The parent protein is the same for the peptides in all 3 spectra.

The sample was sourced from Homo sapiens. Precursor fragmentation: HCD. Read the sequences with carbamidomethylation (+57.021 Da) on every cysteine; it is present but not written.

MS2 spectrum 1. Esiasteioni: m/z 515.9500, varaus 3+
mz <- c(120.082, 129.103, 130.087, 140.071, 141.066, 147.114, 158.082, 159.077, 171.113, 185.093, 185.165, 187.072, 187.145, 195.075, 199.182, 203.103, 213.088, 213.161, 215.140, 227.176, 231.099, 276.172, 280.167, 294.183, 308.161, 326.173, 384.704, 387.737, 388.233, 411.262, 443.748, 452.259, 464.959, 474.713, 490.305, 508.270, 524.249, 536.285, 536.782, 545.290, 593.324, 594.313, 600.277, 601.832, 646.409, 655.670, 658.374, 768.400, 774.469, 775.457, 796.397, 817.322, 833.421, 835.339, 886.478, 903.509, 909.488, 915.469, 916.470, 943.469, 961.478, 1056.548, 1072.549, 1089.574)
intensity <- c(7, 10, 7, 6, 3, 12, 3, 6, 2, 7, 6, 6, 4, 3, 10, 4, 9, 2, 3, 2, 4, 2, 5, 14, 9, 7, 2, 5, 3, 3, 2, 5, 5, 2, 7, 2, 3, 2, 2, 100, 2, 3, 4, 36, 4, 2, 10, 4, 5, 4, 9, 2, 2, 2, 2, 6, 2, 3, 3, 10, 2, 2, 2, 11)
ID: ETLIGEEQRPVFK [almost certain]
Matched peaks: imm F 120.08; y1-18 129.10; y1-17 130.09; y1 147.11; internal GE-28 159.08; internal IG 171.11; internal GE 187.07; internal TL-28 187.15; internal LI-28 199.18; a2 203.10; b2-18 213.09; internal TL 215.14; internal LI 227.18; b2 231.10; y2-18 276.17; y2 294.18; b3-18 326.17; y6^2 387.74; y7-17^2 443.75; y7^2 452.26; y4 490.31; y8-17^2 508.27; y9-18^2 536.29; y9-17^2 536.78; y9^2 545.29; y10-17^2 593.32; y10^2 601.83; y5 646.41; y11^2 658.37; y6 774.47; y7-17 886.48; y7 903.51; y9-17 1072.55; y9 1089.57

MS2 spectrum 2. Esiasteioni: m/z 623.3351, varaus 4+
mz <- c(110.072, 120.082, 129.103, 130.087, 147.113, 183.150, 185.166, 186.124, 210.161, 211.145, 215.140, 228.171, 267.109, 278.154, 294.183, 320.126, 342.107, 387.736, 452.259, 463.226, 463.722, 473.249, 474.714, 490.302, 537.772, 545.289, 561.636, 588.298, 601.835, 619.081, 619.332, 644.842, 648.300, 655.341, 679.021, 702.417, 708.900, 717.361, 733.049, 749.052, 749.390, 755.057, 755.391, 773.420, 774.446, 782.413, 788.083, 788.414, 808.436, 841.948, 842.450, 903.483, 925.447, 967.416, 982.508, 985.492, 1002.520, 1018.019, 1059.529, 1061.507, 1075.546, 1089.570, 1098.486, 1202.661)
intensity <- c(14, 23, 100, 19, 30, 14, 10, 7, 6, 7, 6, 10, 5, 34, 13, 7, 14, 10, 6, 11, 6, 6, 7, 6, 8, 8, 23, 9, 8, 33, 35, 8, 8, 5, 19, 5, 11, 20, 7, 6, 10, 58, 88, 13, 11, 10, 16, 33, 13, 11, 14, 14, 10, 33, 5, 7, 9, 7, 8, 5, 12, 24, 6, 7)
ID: KVLDASGHHETLIGEEQRPVFK [almost certain]
Matched peaks: imm H 110.07; imm F 120.08; y1-18 129.10; y1-17 130.09; y1 147.11; b2-18 210.16; b2-17 211.15; internal TL 215.14; b2 228.17; internal HE 267.11; y2 294.18; y6^2 387.74; y7^2 452.26; b9^2 473.25; y4 490.30; b10^2 537.77; y9^2 545.29; y14^3 561.64; b11^2 588.30; y10^2 601.84; parent-17^4 619.08; parent-17^4+i 619.33; b12^2 644.84; y17^3 655.34; y18^3 679.02; y12^2 708.90; y19^3 717.36; b20^3 733.05; y20^3 755.06; y20^3+i 755.39; y13^2 773.42; y21^3 788.08; y21^3+i 788.41; b8 808.44; y14^2 841.95; y14^2+i 842.45; y17^2 982.51; y18^2 1018.02; y19^2 1075.55; y9 1089.57; y10 1202.66

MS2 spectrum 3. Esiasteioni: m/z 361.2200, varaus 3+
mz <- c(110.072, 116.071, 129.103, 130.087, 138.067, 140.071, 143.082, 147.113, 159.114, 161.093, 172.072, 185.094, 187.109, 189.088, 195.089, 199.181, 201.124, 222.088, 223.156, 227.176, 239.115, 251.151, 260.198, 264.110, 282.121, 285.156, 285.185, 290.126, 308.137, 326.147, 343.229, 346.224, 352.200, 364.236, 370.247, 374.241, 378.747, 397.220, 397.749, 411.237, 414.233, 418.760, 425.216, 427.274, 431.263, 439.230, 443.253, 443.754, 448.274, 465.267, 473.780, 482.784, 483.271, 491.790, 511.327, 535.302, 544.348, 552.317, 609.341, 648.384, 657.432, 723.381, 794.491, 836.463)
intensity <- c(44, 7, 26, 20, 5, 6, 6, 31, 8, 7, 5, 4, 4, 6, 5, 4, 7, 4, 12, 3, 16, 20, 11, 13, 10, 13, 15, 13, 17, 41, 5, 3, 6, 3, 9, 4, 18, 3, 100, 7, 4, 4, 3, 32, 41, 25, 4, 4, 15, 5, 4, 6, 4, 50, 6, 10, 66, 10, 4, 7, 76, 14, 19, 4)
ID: VSTHLIGNIK [almost certain]
Matched peaks: imm H 110.07; y1-18 129.10; y1-17 130.09; y1 147.11; a2 159.11; internal ST-28 161.09; internal GN 172.07; b2 187.11; internal ST 189.09; internal LI-28 199.18; internal HL-28 223.16; internal LI 227.18; internal TH 239.12; internal HL 251.15; y2 260.20; internal IGN 285.16; internal STH-18 308.14; internal STH 326.15; internal THL 352.20; internal HLI 364.24; y3 374.24; a4 397.22; y7^2 397.75; y4-17 414.23; b4 425.22; y4 431.26; internal STHL 439.23; y8^2 448.27; y9-18^2 482.78; y9-17^2 483.27; y9^2 491.79; y5 544.35; y6 657.43; y7 794.49

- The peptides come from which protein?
  KICSTOR complex protein ITFG2 (ITFG2, Q969R8).

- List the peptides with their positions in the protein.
  KVLDASGHHETLIGEEQRPVFK (99-120), ETLIGEEQRPVFK (108-120), VSTHLIGNIK (254-263).

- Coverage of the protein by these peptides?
  Sequence coverage is 7% (32 of 447 residues).